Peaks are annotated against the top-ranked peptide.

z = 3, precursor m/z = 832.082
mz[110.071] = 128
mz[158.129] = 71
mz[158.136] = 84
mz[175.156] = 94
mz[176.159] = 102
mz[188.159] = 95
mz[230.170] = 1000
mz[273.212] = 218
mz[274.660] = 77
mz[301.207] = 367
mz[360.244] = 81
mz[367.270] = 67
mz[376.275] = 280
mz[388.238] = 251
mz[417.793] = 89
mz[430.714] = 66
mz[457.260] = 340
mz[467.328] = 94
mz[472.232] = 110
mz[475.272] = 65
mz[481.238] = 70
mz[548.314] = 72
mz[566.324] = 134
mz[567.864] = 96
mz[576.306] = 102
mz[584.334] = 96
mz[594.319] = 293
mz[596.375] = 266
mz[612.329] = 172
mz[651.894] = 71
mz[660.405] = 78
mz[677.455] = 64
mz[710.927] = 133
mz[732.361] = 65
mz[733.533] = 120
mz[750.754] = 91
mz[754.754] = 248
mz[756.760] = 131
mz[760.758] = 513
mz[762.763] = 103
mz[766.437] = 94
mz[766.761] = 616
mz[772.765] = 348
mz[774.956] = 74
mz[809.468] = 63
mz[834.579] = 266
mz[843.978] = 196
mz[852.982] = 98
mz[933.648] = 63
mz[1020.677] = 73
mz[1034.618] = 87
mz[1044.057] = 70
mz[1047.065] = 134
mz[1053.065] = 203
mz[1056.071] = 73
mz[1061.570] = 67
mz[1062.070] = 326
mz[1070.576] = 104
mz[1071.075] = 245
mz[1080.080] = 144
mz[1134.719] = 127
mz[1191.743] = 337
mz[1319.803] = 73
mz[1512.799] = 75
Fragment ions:
mz,ion
110.071,imm(H)
230.170,whole tag
273.212,a1
301.207,b1
360.244,a2
367.270,y2²⁺
376.275,y1
388.238,b2
417.793,y3²⁺
457.260,b3-H2O
467.328,y4²⁺
475.272,b3
567.864,y7²⁺
584.334,a4
594.319,b4-H2O
596.375,y8²⁺
612.329,b4
651.894,y9-NH3²⁺
660.405,y9²⁺
710.927,y10²⁺
733.533,y2
766.437,y11-NH3²⁺
774.956,y11²⁺
809.468,y12-H3PO4²⁺
834.579,y3
933.648,y4
1020.677,y5
1134.719,y7
1191.743,y8
1319.803,y9
Best hit: (+229.16)-ASSHS(+79.97)S(+79.97)QTQGGGSVTK(+229.16)K(+229.16)
Probability: 95%
Matched intensity: 52%; Backbone bonds with an ion: 14 of 16; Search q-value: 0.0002; Residues the ladder does not order: none

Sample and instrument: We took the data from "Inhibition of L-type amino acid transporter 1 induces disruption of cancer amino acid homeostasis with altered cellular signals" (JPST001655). Derived from Homo sapiens. Conditions of this sample: material: biliary tract cancer cells; strain: KKU-213; time: 30 min; extract: Fe(III)-IMAC phosphopeptide enrichment. Protease: trypsin. Instrument used: Q Exactive.